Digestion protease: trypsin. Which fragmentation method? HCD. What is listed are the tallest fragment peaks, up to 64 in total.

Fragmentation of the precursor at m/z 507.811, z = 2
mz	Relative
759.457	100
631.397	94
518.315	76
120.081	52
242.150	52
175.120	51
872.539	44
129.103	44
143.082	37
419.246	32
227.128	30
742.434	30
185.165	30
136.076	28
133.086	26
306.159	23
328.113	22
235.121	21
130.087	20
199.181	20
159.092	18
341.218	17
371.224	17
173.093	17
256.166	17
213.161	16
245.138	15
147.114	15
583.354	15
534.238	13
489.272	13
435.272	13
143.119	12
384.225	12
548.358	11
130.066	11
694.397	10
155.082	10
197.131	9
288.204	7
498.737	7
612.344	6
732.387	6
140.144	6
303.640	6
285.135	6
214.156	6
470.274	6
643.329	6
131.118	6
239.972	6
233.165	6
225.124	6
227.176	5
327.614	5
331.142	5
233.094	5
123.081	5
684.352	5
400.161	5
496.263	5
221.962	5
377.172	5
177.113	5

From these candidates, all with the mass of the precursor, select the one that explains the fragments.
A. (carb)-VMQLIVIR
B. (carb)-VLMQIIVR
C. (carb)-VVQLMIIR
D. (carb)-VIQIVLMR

Choice D ((carb)-VIQIVLMR). The number of matched b and y ions is 4 for A, 5 for B, 5 for C and 10 for D.

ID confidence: high, 99%
Fragment ions: 143.082 -> b1, 175.120 -> y1, 185.165 -> IV-CO internal, 213.161 -> IV internal, 214.156 -> IQ-CO internal, 242.150 -> IQ internal, 256.166 -> b2, 306.159 -> y2, 341.218 -> QIV internal, 384.225 -> b3, 419.246 -> y3, 518.315 -> y4, 631.397 -> y5, 742.434 -> y6-NH3, 759.457 -> y6, 872.539 -> y7